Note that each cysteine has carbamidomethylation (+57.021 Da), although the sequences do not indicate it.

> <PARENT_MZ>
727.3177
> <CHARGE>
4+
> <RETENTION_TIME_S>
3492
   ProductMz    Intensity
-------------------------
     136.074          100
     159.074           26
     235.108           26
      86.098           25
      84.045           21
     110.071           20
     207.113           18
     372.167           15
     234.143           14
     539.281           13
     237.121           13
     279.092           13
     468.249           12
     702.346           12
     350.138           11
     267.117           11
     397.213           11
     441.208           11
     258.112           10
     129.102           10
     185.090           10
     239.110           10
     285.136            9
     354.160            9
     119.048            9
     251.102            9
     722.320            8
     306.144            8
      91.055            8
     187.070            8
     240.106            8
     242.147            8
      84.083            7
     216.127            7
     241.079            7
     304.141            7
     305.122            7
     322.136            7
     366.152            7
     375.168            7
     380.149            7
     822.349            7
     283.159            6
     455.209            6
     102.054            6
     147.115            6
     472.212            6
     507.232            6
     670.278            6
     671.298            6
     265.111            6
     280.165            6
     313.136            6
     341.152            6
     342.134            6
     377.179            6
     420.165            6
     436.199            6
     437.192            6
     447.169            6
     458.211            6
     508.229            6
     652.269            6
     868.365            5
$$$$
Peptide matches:
  DAYSFHTSQESLQETYDAMYAAYSK [good, 90%]
Elemental formula: C128H180N30O46S
Monoisotopic mass: 2905.2389 Da
Error: +1.0 ppm
Matched intensity: 66%
Backbone bonds with an ion: 10 of 24
Assignments: imm(E-18) at 84.045, imm(K-17) at 84.083, imm(L/I) at 86.098, imm(E) at 102.054, imm(H) at 110.071, y(1)-18 at 129.102, imm(Y) at 136.074, y(1) at 147.115, a(2) at 159.074, b(2) at 187.070, internal AY-28 at 207.113, y(2)-18 at 216.127, y(2) at 234.143, internal AY at 235.108, internal YS at 251.102, internal QE at 258.112, internal FH at 285.136, internal YAA at 306.144, a(3) at 322.136, b(3) at 350.138, internal SFH-18 at 354.160, internal AMY at 366.152, internal SFH at 372.167, internal TYD at 380.149, y(3) at 397.213, internal AMYA at 437.192, b(8)^2 at 455.209, y(4) at 468.249, y(5) at 539.281, y(6) at 702.346, b(7) at 822.349

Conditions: Phosphopeptide enrichment by HAMMOC (hydroxy acid-modified metal oxide chromatography) followed by LC-MS/MS; some runs analyse a precipitate fraction. Digestion protease: trypsin.